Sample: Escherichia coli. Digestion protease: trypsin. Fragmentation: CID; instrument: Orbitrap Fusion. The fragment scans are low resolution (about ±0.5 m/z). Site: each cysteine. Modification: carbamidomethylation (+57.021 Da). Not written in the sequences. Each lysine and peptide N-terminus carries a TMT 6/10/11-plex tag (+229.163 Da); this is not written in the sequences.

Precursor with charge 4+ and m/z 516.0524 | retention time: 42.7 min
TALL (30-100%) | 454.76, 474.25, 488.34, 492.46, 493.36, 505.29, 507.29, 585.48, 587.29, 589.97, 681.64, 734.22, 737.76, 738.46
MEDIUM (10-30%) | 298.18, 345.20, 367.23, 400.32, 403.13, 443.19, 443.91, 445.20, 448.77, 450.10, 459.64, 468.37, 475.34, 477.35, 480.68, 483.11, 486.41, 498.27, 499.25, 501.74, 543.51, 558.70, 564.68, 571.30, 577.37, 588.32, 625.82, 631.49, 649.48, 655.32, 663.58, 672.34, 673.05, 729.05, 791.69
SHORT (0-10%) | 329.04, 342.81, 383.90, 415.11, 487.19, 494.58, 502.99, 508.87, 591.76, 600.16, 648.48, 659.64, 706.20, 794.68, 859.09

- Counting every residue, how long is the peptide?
  16 residues long.

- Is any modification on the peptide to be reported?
  None.

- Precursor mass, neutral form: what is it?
  2060.180 Da. Working: subtract the proton mass 1.00728 from the m/z, then multiply by 4.

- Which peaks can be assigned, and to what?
  298.18 = b(3)^2; 345.20 = y(3); 367.23 = b(1); 383.90 = b(5)^2; 415.11 = b(9)-H2O^3; 454.76 = b(10)^3; 474.25 = y(4); 475.34 = y(4) M+1; 492.46 = b(11)^3; 587.29 = y(5); 588.32 = y(5) M+1; 591.76 = y(10)^2; 648.48 = y(11)^2; 681.64 = b(10)^2; 734.22 = y(13)^2; 737.76 = b(11)^2; 791.69 = y(14)^2; 794.68 = b(12)^2; 859.09 = b(13)^2

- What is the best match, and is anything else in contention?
  HLDGNIRPQTILELGR [0.98]